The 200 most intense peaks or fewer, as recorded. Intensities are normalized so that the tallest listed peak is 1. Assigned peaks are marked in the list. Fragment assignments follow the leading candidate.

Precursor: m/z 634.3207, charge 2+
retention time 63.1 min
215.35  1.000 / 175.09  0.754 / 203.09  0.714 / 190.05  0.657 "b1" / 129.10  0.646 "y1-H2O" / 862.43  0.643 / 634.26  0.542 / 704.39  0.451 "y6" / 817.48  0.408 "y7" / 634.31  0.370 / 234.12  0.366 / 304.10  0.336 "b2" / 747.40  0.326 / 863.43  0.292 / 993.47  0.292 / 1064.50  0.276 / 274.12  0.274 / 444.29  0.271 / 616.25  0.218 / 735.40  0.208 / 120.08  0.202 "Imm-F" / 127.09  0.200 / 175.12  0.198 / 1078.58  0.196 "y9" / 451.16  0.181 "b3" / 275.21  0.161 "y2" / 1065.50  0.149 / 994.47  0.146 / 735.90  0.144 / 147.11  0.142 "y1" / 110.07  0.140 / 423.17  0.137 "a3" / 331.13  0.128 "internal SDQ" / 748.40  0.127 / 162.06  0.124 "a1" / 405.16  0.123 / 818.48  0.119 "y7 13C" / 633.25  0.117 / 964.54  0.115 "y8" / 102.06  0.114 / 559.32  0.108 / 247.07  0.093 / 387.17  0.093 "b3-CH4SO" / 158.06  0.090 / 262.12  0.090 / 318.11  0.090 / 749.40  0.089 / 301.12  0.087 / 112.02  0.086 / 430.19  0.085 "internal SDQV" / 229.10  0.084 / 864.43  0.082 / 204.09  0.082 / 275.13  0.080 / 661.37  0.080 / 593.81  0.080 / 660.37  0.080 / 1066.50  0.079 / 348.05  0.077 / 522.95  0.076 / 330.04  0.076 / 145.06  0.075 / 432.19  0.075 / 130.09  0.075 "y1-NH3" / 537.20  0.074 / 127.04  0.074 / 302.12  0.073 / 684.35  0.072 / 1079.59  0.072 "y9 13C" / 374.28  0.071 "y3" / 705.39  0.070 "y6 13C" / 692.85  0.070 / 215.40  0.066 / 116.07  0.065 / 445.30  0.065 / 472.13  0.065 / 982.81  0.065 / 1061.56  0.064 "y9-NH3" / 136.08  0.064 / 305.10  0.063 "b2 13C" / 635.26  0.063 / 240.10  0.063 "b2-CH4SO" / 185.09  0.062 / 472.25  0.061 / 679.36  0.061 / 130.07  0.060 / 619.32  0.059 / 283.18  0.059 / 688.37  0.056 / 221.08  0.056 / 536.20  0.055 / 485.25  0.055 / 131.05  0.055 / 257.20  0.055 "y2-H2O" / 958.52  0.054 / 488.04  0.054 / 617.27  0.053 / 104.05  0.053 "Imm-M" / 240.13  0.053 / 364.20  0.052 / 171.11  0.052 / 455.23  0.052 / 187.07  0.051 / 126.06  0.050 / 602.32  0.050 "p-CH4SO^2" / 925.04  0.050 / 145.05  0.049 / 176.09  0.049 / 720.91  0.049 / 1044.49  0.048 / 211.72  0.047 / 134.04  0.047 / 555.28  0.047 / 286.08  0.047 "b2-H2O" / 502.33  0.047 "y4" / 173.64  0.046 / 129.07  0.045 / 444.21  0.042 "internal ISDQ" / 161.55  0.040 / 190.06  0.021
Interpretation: [Acetyl]-M[Oxidation]NFISDQVKK, 99%
Molecular formula: C55H90N14O18S; Calculated mass: 1266.6278 Da; Intensity explained: 29%; Residues whose order the peaks leave open: S5-D6

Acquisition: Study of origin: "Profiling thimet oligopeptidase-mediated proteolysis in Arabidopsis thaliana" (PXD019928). The origin of the sample is Arabidopsis thaliana. Recorded for this sample: strain: Col-0; material: leaf (rosette); genotype: wild type; time: 6 weeks; extract: TCA/acetone extract, SCX peptide enrichment. Enzyme: trypsin. MS instrument: Q Exactive HF-X.